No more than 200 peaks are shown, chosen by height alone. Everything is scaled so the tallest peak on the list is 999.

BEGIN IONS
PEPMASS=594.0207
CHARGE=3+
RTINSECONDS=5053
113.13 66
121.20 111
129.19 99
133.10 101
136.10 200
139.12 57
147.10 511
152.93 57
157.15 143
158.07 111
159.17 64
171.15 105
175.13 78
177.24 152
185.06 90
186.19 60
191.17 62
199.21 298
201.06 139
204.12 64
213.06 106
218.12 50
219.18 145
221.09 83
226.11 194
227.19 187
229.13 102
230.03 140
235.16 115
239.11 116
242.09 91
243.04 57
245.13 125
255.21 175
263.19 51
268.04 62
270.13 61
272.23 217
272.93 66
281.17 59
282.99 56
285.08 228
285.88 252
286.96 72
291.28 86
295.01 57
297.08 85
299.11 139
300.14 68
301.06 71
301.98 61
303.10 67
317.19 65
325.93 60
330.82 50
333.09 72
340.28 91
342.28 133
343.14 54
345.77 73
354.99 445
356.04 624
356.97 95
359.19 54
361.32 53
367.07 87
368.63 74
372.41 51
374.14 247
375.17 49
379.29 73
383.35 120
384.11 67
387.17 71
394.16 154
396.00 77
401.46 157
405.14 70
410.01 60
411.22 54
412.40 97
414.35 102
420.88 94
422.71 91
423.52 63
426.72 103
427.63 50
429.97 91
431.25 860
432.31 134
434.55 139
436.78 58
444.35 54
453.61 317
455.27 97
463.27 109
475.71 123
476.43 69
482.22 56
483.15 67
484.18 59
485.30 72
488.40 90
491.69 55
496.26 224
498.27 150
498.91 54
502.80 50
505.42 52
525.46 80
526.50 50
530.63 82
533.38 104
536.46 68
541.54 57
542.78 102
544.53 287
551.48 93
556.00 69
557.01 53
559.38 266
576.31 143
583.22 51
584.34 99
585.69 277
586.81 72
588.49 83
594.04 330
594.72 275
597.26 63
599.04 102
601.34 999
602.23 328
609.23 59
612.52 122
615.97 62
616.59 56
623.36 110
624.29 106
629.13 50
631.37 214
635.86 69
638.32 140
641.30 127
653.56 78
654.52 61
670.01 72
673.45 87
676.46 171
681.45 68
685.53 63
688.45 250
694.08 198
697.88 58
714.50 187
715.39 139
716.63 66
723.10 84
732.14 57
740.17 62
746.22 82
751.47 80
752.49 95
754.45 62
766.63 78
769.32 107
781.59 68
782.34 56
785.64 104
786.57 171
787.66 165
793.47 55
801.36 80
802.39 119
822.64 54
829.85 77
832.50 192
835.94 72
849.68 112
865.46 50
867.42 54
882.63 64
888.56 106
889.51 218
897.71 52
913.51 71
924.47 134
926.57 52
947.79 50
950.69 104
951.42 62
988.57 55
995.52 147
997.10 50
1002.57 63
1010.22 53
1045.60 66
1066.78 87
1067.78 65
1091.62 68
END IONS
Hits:
1) LLLAGGAGLTGAALGLGGAAR, probability 99%
Modifications: none | Chemical formula: C78H138N24O23 | Calculated mass: 1779.0367 Da
Annotation: 175.13 [y1]; 317.19 [y3]; 374.14 [y4]; 431.25 [y5]; 601.34 [y7]; 714.50 [y8]; 785.64 [y9]; 913.51 [y11]; 340.28 [b3]; 766.63 [b9]; 434.55 [b10²⁺]; 924.47 [b11]; 995.52 [b12]; 498.27 [b12²⁺]; 356.04 [y4-H2O]; 453.61 [b11-H2O²⁺]; 199.21 [a2]; 356.97 [y4-H2O iso1]; 375.17 [y4 iso1]; 432.31 [y5 iso1]; 602.23 [y7 iso1]

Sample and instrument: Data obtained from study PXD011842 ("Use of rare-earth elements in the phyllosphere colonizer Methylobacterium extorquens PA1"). The sample was obtained from Methylorubrum extorquens PA1. Sample conditions: strain: PA1; material: bacterial cells. Proteins were cut into peptides with trypsin. MS2 spectra: HCD, acquired on Orbitrap Fusion. Expect fragment mass errors of up to 0.5 m/z.